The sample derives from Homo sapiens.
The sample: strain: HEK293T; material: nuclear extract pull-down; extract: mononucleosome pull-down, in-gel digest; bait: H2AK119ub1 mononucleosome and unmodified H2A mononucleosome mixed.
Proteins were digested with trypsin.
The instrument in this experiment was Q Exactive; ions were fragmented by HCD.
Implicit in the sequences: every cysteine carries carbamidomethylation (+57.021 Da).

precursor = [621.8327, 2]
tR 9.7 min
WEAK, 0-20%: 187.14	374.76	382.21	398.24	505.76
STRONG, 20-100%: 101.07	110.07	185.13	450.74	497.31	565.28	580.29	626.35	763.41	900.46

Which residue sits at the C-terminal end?
That is arginine (R).

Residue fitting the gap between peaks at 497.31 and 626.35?
For a gap of 129.04, the match is glutamate (E), with residue mass 129.04.

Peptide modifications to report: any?
Yes, it carries a heavy SILAC label on R10.

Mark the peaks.
  185.13 y1
  398.24 y3
  497.31 y4
  626.35 y5
  763.41 y6
  382.21 y6++
  450.74 y7++
  505.76 y8-H2O++
  187.14 a2
  101.07 Imm-Q
  110.07 Imm-H

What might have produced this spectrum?
LTQHHEVNVR(+10.01)
Conf.: high, 99%

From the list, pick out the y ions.
y1, y3, y4, y5, y6 and y7.

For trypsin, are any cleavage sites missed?
Count: 0.